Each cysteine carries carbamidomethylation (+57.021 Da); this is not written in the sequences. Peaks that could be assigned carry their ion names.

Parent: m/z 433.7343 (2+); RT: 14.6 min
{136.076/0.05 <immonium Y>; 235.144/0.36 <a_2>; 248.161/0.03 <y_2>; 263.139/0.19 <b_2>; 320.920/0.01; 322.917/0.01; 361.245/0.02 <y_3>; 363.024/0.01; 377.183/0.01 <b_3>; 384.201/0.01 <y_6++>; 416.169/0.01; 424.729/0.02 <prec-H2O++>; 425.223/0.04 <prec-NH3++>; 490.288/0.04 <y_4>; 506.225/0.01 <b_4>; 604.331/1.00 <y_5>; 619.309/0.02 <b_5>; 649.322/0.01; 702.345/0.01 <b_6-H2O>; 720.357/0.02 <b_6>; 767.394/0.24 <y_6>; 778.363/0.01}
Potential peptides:
  VYNELTK, probability 99%
Modifications: none
Elemental formula: C39H63N9O13
Calculated mass: 865.4545 Da
Intensity explained: 97%
Bond coverage: 6 of 6
From protein: UPF0457 protein SAV2173 (SAV2173, Q931G8)
Taxon: Staphylococcus aureus
Observed mass: 865.454 Da
Order taken from the database: none

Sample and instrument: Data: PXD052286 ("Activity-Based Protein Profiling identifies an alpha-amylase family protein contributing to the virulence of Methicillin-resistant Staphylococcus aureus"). The analysed material came from Staphylococcus aureus. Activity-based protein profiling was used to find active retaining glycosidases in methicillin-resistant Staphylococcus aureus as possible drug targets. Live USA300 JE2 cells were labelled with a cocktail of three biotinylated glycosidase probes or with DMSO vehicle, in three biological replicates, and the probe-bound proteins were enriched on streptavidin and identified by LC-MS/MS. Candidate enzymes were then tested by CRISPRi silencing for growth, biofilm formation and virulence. Enzyme used for proteolysis: trypsin. For these measurements the instrument was LTQ Orbitrap and fragmentation was done by CID.